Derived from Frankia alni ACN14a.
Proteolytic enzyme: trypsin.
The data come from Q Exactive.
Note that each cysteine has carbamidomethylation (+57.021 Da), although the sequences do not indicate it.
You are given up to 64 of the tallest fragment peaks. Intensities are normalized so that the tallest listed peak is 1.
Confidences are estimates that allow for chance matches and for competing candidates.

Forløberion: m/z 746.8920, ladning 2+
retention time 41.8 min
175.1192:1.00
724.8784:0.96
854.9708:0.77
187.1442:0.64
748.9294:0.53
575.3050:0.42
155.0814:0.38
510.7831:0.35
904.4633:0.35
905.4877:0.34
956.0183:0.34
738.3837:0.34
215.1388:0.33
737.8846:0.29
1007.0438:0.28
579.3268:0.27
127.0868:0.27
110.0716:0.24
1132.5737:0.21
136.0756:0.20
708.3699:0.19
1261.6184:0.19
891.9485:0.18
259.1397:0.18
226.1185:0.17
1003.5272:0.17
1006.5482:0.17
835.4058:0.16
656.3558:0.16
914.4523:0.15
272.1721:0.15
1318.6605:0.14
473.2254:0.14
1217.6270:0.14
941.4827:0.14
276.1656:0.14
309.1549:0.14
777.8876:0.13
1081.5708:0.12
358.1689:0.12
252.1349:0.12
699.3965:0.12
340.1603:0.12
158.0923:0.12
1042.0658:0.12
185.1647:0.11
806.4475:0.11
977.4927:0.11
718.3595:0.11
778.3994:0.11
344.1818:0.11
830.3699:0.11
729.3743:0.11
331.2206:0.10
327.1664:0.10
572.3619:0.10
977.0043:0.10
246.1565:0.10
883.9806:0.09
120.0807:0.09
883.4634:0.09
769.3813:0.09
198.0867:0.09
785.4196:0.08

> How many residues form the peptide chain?
Residue count: 13.

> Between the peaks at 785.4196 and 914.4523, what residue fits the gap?
Gap of 129.0327 observed, consistent with residue mass 129.0426 for glutamate (E).

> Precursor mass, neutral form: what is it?
The value is 1491.769 Da, the product of (m/z − 1.00728) and 2.

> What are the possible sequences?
{"TLEEVGREFGVTR": "99%"}

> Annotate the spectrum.
m/z 120.08: F immonium
m/z 158.09: y1-NH3
m/z 175.12: y1
m/z 187.14: a2
m/z 215.14: b2
m/z 259.14: y2-NH3
m/z 276.17: y2
m/z 344.18: b3
m/z 473.23: b4
m/z 510.78: y9^2+
m/z 575.31: y10^2+
m/z 579.33: y5
m/z 708.37: y6
m/z 737.88: p-H2O^2+
m/z 738.38: p-NH3^2+
m/z 785.42: b7
m/z 904.46: y8-NH3
m/z 914.45: b8
m/z 1003.53: y9-NH3
m/z 1132.57: y10-NH3
m/z 1217.63: b11
m/z 1261.62: y11-NH3
m/z 1318.66: b12

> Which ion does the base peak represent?
That peak, m/z 175.1192, is y1: the last residue (R), charge 1+.

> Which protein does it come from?
RNA polymerase sigma factor SigA (rpoD, Q0RP58), residues 369 to 381.

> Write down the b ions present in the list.
b2, b3, b4, b7, b8, b11 and b12.

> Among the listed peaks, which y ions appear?
y1, y2, y5, y6, y9 and y10.